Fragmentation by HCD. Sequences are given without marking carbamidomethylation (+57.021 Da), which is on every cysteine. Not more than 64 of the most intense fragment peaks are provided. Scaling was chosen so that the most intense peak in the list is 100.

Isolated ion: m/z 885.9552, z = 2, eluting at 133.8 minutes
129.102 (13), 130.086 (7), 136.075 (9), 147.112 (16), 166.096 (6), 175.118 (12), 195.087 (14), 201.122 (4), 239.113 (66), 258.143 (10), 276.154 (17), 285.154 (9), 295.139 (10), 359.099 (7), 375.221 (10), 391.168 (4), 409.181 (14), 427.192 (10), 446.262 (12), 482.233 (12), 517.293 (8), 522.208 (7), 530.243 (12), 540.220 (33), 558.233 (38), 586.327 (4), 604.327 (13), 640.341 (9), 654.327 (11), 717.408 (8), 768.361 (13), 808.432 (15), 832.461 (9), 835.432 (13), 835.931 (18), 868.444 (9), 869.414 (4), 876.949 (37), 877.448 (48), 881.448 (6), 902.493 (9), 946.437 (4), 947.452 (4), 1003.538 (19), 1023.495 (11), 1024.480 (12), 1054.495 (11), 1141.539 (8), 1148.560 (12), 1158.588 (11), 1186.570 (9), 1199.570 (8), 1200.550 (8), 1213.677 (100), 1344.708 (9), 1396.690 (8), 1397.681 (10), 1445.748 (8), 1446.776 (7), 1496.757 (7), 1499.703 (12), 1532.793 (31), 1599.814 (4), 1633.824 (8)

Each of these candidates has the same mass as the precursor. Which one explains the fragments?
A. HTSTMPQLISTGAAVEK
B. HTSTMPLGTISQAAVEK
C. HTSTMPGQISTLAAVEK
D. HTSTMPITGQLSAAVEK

D, sequence HTSTMPITGQLSAAVEK.

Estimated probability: 0.99
Explained peaks: 1213.677: y12; 239.113: b2; 877.448: prec-17^2; 558.233: b5; 876.949: prec-18^2; 540.220: b5-18; 1532.793: y15; 1003.538: y10; 276.154: y2; 147.112: y1; 808.432: y16-18^2; 409.181: b4-18; 129.102: y1-18; 604.327: y6; 768.361: b7; 446.262: y4; 654.327: b13-18^2; 1054.495: b10; 258.143: y2-18; 375.221: y3; 427.192: b4; 1344.708: y13; 902.493: y9; 717.408: y7; 517.293: y5; 1445.748: y14; 1633.824: y16; 1396.690: b14; 130.086: y1-17; 586.327: y6-18; 869.414: b8; 201.122: int(LS)